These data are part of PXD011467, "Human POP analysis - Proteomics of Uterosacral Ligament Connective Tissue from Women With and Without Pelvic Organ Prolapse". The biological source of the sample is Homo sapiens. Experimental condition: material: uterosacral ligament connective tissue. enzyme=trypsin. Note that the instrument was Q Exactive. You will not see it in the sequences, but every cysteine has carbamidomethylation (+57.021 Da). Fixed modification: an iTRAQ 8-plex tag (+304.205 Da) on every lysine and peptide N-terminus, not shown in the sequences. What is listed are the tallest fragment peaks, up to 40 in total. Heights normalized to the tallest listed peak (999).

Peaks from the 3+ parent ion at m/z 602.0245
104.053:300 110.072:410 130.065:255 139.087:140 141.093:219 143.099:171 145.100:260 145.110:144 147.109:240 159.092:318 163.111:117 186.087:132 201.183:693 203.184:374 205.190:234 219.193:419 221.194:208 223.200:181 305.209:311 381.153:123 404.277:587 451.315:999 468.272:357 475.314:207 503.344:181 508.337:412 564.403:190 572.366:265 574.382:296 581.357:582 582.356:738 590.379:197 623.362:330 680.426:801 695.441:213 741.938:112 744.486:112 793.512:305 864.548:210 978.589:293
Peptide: YLVLANMLMK 99%
Modified residues: only the fixed ones
Mass error: -5.3 ppm
Share of listed intensity explained: 38%
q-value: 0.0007
Protein match: COP9 signalosome complex subunit 2 (COPS2, P61201)
Location: 279-288
Species: Homo sapiens
Measured neutral mass: 1803.052 Da
Marked peaks:
104.053  imm(M)
451.315  y1+
468.272  b1+
581.357  b2+
582.356  y2+
680.426  b3+
695.441  y3+
793.512  b4+
864.548  b5+
978.589  b6+